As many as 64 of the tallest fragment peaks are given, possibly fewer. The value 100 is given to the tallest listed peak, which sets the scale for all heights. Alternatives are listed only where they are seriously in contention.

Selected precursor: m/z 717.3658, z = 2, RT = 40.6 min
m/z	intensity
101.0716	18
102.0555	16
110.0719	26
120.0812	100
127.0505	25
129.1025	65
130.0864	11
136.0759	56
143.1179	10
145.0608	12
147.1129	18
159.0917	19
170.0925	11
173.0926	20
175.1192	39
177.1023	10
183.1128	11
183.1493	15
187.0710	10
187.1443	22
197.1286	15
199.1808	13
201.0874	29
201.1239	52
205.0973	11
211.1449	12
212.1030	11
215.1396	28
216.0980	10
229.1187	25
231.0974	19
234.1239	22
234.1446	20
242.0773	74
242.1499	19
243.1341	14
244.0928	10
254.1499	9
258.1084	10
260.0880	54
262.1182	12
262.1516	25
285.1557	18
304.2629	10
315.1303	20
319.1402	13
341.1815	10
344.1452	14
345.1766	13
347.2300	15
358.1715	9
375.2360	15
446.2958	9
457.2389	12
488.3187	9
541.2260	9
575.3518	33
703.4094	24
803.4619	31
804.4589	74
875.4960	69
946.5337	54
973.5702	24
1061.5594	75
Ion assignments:
101.07 imm(Q)
127.05 b2-H2O
145.06 b2
175.12 y1
242.08 b3-H2O
258.11 internal DAA
260.09 b3
262.15 y2
344.15 internal DLD
375.24 y3
488.32 y4
541.23 b6-H2O
575.35 y5
703.41 y6
804.46 y7
875.50 y8
946.53 y9
1061.56 y10
Candidates, best first:
1. GSDLDAATQSLLSR: secure, 99%
PTMs: none
Calculated mass: 1432.7158 Da
Precursor mass error: +0.9 ppm
Share of listed intensity explained: 40%
Backbone bonds with an ion: 12 of 13
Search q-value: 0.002
Neutral mass: 1432.717 Da
Specificity: one end was not made by the enzyme

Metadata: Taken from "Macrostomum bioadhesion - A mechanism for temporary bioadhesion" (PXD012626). Source species: Macrostomum lignano. Experimental condition: strain: DV1. The sample was digested using trypsin. The mass spectrometer used was Q Exactive, with HCD as the fragmentation method.